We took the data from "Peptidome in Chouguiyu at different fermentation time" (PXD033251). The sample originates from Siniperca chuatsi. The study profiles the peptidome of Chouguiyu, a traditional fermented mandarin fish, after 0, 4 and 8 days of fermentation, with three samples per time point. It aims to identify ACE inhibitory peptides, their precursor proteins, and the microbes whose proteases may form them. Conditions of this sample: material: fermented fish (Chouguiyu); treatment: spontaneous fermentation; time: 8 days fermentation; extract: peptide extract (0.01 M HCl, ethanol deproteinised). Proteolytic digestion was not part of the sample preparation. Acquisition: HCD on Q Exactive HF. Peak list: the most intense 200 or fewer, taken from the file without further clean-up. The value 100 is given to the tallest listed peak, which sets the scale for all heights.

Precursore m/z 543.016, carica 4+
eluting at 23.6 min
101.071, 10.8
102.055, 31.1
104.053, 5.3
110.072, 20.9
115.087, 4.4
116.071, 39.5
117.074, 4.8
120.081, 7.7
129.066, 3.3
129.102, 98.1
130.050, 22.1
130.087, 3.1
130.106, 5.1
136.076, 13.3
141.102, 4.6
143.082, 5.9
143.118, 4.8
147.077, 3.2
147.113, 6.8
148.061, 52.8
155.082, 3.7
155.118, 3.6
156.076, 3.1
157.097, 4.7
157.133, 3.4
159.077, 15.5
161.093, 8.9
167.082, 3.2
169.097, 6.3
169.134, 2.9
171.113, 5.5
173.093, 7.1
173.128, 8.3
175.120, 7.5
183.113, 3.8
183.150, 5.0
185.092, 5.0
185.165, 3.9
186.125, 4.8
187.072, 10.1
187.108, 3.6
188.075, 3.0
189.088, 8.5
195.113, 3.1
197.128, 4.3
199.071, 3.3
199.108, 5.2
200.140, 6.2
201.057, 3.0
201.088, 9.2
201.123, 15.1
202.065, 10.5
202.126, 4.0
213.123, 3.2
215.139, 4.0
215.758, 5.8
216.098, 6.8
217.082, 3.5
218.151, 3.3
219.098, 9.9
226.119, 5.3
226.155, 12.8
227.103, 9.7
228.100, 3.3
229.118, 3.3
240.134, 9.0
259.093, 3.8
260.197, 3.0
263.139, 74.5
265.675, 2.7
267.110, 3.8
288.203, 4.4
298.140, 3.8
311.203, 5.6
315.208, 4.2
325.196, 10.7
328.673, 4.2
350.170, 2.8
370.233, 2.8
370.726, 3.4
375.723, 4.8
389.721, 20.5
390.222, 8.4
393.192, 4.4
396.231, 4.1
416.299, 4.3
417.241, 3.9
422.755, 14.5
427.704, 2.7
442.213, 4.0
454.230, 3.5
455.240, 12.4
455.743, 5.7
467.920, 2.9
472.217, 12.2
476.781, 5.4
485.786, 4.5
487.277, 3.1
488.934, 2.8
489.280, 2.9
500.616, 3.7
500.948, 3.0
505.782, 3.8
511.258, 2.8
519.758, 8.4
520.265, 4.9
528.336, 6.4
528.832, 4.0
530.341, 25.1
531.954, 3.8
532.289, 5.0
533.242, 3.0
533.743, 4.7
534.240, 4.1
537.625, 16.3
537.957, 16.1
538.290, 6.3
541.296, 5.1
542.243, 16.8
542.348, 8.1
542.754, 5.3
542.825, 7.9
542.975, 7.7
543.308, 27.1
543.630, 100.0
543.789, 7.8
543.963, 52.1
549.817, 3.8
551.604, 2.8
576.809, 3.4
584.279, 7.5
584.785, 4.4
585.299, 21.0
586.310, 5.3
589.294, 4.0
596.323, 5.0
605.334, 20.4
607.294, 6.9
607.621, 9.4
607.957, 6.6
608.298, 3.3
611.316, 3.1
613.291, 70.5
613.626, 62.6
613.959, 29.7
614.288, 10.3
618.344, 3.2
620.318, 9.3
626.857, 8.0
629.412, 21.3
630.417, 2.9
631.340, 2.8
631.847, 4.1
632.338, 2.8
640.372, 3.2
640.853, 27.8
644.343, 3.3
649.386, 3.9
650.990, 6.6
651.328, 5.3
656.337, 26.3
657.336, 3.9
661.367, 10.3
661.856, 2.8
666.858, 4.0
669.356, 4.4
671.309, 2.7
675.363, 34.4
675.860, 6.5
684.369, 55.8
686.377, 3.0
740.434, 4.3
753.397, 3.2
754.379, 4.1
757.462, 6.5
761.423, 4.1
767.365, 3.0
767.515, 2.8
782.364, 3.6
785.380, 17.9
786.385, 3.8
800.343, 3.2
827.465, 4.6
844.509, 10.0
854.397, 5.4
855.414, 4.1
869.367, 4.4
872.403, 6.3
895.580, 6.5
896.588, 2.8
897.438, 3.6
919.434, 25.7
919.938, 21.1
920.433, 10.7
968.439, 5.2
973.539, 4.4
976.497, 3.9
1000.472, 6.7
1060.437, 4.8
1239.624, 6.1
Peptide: RKVQHEMEEAQERADIAE (prob. 90%)
Elemental formula: C88H145N29O33S
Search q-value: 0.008
Precursor neutral mass: 2168.035 Da
Order taken from the database: R1-H5, A10-D15
Assigned peaks: 101.071: immonium Q; 102.055: immonium E; 104.053: immonium M; 110.072: immonium H; 130.050: y1-18; 148.061: y1; 201.088: y2-18; 219.098: y2; 325.196: b5^2; 328.673: y6-18^2; 389.721: b6^2; 390.222: b6^2 iso1; 393.192: y7-18^2; 455.240: b7^2; 455.743: b7^2 iso1; 472.217: int(ERAD); 519.758: b8^2; 584.279: b9^2; 584.785: b9^2 iso1; 613.291: b15^3; 613.626: b15^3 iso1; 613.959: b15^3 iso2; 649.386: b5; 650.990: b16^3; 651.328: b16^3 iso1; 656.337: y6-18; 657.336: y6-18 iso1; 785.380: y7-18; 786.385: y7-18 iso1; 919.434: b15^2; 919.938: b15^2 iso1; 920.433: b15^2 iso2